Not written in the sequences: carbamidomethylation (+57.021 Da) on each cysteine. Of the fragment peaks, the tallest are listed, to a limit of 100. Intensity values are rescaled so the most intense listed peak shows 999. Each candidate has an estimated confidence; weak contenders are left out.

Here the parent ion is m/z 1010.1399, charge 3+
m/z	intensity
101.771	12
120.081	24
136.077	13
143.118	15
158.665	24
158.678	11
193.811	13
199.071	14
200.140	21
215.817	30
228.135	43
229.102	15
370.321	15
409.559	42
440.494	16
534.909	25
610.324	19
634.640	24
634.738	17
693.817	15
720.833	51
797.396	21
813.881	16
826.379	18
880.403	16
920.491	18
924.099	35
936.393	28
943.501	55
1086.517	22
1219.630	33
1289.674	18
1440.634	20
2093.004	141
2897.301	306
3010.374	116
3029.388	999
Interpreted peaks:
2897.301 → b29
2093.004 → b21
720.833 → y14^2
228.135 → internal LGG
936.393 → y9
120.081 → imm. F
1086.517 → b10
1440.634 → y14
693.817 → b13-17^2
136.077 → imm. Y
ID: ERTAADELEAFLGGGAPGGRHPGGGDYEEL (60%)

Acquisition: The sample derives from Homo sapiens. Conditions of this sample: strain: HCT116; material: cells; treatment: DSP crosslinking; extract: immunoprecipitation, on-bead tryptic digest. Proteolysis was carried out with trypsin. The instrument was Q Exactive Plus. The software merged each recognised isotope cluster into one peak at charge 1.